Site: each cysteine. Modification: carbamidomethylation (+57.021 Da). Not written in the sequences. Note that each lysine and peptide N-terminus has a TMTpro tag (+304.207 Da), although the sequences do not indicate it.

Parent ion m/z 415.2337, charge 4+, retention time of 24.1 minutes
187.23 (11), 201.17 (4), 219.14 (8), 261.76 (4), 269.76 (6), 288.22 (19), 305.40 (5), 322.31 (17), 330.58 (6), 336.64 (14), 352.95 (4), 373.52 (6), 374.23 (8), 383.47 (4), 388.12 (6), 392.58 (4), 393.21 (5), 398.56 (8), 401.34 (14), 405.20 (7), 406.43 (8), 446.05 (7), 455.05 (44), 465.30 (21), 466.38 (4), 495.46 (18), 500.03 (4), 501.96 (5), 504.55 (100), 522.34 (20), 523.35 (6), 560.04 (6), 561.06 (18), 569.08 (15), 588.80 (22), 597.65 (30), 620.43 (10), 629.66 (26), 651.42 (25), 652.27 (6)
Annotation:
288.22  y2
401.34  y3
201.17  y3^2
269.76  y4^2
405.20  y6^2
455.05  y7^2
504.55  y8^2
336.64  y8^3
569.08  y9^2
597.65  y10^2
465.30  b1
522.34  b2
651.42  b3
561.06  b7^2
629.66  b8^2
620.43  b8-H2O^2
495.46  y8-H2O^2 or b10^3
466.38  b1 iso1
523.35  b2 iso1
652.27  b3 iso1
Leading candidate: CGEVVRDHIIR (confidence 0.99)
Modifications: only the fixed ones | Chemical formula: C64[13C]7H121N21[15N]2O20S | Theoretical neutral mass: 1656.9054 Da | Precursor mass error: +0.1 ppm | Bonds covered: 8 of 10 | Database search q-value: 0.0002 | Precursor neutral mass: 1656.906 Da | Residues the ladder does not order: R6-D7, I10-R11

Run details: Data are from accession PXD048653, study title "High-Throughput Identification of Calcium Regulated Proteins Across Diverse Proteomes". Species: Homo sapiens. Conditions of this sample: strain: HEK293T; material: cell lysate, soluble fraction after heating; treatment: thermal gradient 42-62 °C (PISA). Protease used: trypsin. For these measurements the instrument was Orbitrap Eclipse and fragmentation was done by CID. Fragment m/z values are accurate only to about 0.5.